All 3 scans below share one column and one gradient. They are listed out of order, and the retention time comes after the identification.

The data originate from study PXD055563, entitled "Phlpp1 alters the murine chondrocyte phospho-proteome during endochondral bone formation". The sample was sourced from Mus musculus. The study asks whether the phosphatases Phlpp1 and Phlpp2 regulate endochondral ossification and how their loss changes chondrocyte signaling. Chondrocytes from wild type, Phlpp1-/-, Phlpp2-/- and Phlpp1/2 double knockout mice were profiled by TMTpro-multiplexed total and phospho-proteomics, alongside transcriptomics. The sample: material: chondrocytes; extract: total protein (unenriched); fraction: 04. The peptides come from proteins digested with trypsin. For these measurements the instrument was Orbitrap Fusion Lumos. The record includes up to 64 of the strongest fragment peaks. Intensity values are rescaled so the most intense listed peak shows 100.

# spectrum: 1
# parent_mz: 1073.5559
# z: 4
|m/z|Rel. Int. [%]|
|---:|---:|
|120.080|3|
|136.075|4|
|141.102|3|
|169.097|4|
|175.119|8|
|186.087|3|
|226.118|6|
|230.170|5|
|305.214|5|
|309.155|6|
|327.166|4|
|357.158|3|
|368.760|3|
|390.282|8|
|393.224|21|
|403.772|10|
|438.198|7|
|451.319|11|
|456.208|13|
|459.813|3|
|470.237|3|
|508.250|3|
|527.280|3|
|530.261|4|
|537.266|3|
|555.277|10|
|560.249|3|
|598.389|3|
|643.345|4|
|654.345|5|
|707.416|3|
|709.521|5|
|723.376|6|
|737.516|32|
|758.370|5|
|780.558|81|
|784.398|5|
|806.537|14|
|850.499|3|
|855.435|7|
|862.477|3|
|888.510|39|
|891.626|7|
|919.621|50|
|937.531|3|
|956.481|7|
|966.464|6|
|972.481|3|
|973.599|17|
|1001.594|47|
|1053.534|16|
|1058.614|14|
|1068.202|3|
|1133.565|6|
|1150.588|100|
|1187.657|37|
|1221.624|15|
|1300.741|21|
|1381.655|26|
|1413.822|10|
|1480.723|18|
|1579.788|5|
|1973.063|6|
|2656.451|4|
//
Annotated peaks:
175.12 → y1 +R
393.22 → y3 +FA
508.25 → y4 +D
784.40 → y6 +YI
855.44 → y7 +A
956.48 → y8 +T
1053.53 → y9 +P
1150.59 → y10 +P
1221.62 → y11 +A
1381.66 → y12 +C[Carbamidomethyl]
1480.72 → y13 +V
1579.79 → y14 +V
737.52 → b1 +[TMTpro]-K[TMTpro]
888.51 → b2 +C[Trioxidation]
1001.59 → b3 +L
1058.61 → b4 +G
1187.66 → b5 +E
1300.74 → b6 +L
1413.82 → b7 +I
707.42 → b7++
1973.06 → b12
470.24 → y8-NH3++
1133.57 → y10-NH3
709.52 → a1
973.60 → a3
141.10 → int(PA-CO)
169.10 → int(PA)
186.09 → int(NA)
226.12 → int(PAG)
327.17 → int(PAGT)
456.21 → int(PAGTE)
530.26 → int(PPTAY)
555.28 → int(PAGTEV)
643.35 → int(PPTAYI)
120.08 → Imm-F
136.08 → Imm-Y
305.21 → tag ion
Proposed sequence: [TMTpro]-K[TMTpro]C[Trioxidation]LGELIC[Carbamidomethyl]TLNAANVPAGTEVVC[Carbamidomethyl]APPTAYIDFAR 0.90
Retention time: 126.7 min

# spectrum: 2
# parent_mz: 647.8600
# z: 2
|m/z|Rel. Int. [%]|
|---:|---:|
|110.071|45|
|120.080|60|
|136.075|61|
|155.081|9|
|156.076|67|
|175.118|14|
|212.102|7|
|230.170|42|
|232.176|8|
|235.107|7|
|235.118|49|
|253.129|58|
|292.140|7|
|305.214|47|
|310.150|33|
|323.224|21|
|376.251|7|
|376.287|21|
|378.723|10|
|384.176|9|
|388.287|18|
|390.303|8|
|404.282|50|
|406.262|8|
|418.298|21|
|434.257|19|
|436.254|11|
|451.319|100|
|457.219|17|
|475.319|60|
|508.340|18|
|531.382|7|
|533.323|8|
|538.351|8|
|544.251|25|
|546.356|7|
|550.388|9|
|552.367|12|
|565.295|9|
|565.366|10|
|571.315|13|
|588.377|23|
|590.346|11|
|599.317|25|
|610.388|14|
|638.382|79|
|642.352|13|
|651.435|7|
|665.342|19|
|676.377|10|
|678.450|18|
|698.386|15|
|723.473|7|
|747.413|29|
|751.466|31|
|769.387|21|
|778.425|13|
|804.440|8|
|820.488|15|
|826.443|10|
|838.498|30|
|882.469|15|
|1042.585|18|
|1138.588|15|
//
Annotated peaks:
156.08 → y1 +H
253.13 → y2 +P
310.15 → y3 +G
457.22 → y4 +F
544.25 → y5 +S
404.28 → b1 +[TMTpro]-V
475.32 → b2 +A
638.38 → b3 +Y
751.47 → b4 +I
838.50 → b5 +S
1042.59 → b7 +FG
235.12 → y2-H2O
292.14 → y3-H2O
820.49 → b5-H2O
376.29 → a1
610.39 → a3
723.47 → a4
155.08 → int(GP)
235.11 → int(AY)
110.07 → Imm-H
120.08 → Imm-F
136.08 → Imm-Y
305.21 → tag ion
Proposed sequence: [TMTpro]-VAYISFGPH 0.99
Retention time: 89.8 min

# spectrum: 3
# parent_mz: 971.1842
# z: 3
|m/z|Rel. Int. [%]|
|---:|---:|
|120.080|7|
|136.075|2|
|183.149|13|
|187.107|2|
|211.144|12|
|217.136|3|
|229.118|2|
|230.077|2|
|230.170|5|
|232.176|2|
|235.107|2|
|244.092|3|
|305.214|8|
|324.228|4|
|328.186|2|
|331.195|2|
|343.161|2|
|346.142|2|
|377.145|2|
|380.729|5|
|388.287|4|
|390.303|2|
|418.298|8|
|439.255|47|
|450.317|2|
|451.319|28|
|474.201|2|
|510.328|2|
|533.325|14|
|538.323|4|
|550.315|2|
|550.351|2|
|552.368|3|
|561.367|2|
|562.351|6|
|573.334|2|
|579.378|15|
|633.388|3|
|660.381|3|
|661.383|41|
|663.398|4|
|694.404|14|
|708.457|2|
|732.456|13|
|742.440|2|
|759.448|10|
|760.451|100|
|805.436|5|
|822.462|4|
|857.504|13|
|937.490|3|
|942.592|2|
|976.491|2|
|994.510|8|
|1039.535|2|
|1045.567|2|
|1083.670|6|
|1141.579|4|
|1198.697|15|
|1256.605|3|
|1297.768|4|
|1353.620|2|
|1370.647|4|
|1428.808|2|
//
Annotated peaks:
451.32 → y1 +K[TMTpro]
579.38 → y2 +Q
694.40 → y3 +N[Deamidated]
822.46 → y4 +Q
937.49 → y5 +D
994.51 → y6 +G
1141.58 → y7 +F
1256.61 → y8 +D
1370.65 → y9 +N
418.30 → b1 +[TMTpro]-I
533.33 → b2 +D
661.38 → b3 +Q
760.45 → b4 +V
857.50 → b5 +P
1083.67 → b7 +II
1198.70 → b8 +D
1297.77 → b9 +V
1428.81 → b10 +M
561.37 → y2-H2O
562.35 → y2-NH3
805.44 → y4-NH3
1353.62 → y9-NH3
742.44 → b4-H2O
390.30 → a1
633.39 → a3
732.46 → a4
183.15 → int(PI-CO)
211.14 → int(PI)
229.12 → int(ID)
230.08 → int(ND)
244.09 → int(DQ)
324.23 → int(PII)
328.19 → int(IDV)
343.16 → int(DQV)
346.14 → int(DVM)
377.15 → int(NDF)
439.26 → int(PIID)
474.20 → int(MIND)
538.32 → int(PIIDV)
120.08 → Imm-F
305.21 → tag ion
Proposed sequence: [TMTpro]-IDQVPIIDVMINDFGDQN[Deamidated]QK[TMTpro] 0.99
Retention time: 129.6 min